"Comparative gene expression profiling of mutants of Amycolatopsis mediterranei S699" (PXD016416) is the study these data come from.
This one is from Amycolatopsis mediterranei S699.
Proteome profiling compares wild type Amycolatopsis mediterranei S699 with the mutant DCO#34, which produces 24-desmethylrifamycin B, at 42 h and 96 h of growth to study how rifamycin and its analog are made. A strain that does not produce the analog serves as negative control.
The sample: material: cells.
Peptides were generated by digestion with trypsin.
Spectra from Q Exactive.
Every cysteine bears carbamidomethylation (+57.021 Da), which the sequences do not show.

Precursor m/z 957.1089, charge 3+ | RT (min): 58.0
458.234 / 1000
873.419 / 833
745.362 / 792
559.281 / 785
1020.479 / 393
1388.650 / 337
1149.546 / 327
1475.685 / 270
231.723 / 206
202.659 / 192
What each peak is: 458.234 [y4] | 559.281 [y5] | 745.362 [y6] | 873.419 [y8] | 1020.479 [y9] | 1388.650 [y13] | 1475.685 [y14]
Top hit: EQPESLDWFYVSPAAEFGAWTPGER (confidence 90%)
PTMs: none
Mass error: +0.6 ppm
Bond coverage: 7 of 24
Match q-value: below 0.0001
Precursor neutral mass: 2868.305 Da
Residues the ladder does not order: E1-V11, P13-E16, G18-A19, P22-R25